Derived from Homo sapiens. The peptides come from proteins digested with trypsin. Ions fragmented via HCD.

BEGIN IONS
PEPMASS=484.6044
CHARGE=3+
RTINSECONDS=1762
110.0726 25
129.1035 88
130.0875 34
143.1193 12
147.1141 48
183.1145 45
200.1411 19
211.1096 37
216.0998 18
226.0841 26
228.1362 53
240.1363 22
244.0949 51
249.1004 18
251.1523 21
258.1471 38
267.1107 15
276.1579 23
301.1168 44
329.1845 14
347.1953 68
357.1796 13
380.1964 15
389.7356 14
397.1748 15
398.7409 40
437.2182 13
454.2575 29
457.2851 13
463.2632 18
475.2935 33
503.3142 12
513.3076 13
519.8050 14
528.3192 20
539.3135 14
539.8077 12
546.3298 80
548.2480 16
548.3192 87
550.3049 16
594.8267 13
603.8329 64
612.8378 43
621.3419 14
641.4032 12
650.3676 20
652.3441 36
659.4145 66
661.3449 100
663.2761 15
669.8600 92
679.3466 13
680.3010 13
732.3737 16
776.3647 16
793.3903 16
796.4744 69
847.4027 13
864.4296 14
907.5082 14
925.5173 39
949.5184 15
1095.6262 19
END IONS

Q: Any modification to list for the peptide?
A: None to report.

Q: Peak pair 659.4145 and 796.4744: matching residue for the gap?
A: gap=137.0599; residue=histidine (H); residue mass=137.0589

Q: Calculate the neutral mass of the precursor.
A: 1450.791 Da, obtained as 3 × (m/z − 1.00728).

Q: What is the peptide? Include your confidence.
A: {"INEGLEHLAKAEK": "almost certain, 99%"}

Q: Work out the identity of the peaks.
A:
  661.3449 y12-NH3++
  669.8600 y12++
  129.1035 y1-H2O
  548.3192 y10++
  546.3298 y5
  796.4744 y7
  347.1953 y3
  659.4145 y6
  603.8329 y11-H2O++
  228.1362 b2
  244.0949 int NE
  147.1141 y1
  301.1168 int NEG
  612.8378 y11++
  398.7409 y7++
  925.5173 y8
  258.1471 y2-H2O
  211.1096 b2-NH3
  130.0875 y1-NH3
  475.2935 y4
  454.2575 y8-H2O++
  226.0841 int NE-H2O
  110.0726 imm(H)
  276.1579 y2
  251.1523 int HL
  528.3192 y5-H2O
  200.1411 a2
  1095.6262 y10
  249.1004 int EH-H2O
  463.2632 y8++
  216.0998 int NE-CO
  793.3903 b7
  776.3647 b7-NH3
  267.1107 int EH
  397.1748 b4-NH3
  380.1964 int LEH
  907.5082 y8-H2O
  389.7356 y7-H2O++
  329.1845 a3
  539.3135 y10-H2O++
  519.8050 y9++
  357.1796 b3
  457.2851 y4-H2O
  437.2182 int GLEH
  539.8077 y10-NH3++
  641.4032 y6-H2O

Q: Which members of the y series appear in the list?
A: y1, y2, y3, y4, y5, y6, y7, y8, y9, y10, y11 and y12.